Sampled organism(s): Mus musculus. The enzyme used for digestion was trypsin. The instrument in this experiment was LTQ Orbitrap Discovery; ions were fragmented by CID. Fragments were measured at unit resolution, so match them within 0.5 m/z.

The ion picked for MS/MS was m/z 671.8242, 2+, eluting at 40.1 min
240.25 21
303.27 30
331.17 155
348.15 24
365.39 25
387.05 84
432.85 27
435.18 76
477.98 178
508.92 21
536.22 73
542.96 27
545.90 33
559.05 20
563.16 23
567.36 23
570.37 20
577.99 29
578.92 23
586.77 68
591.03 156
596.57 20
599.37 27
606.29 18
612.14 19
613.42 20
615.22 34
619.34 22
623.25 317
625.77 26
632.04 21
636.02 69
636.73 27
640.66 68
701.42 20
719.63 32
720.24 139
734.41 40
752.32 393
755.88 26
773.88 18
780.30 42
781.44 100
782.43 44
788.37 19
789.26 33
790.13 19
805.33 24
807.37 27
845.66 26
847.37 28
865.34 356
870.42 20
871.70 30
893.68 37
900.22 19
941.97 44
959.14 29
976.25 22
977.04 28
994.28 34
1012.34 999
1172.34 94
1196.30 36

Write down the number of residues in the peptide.
The peptide is 11 residues long.

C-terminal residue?
Lysine [K].

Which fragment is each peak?
| m/z | ion |
|---|---|
| 348.15 | y3 +NSK |
| 435.18 | y4 +S |
| 536.22 | y5 +T |
| 623.25 | y6 +S |
| 752.32 | y7 +E |
| 865.34 | y8 +L |
| 1012.34 | y9 +F |
| 1172.34 | y10 +C(cam) |
| 586.77 | y10++ |
| 331.17 | b2 +(cam)-LC(cam) |
| 477.98 | b3 +F |
| 591.03 | b4 +L |
| 720.24 | b5 +E |
| 807.37 | b6 +S |
| 1196.30 | b10 |
| 847.37 | y8-H2O |
| 789.26 | b6-H2O |
| 563.16 | a4 |
| 790.13 | b6-H2O iso1 |

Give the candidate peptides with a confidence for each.
  (cam)-LC(cam)FLESTSNSK | fairly high, 90%

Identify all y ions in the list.
y3, y4, y5, y6, y7, y8, y9 and y10.

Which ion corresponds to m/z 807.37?
At m/z 807.37: b6, corresponding to the first 6 residues (LCFLES), charge 1+.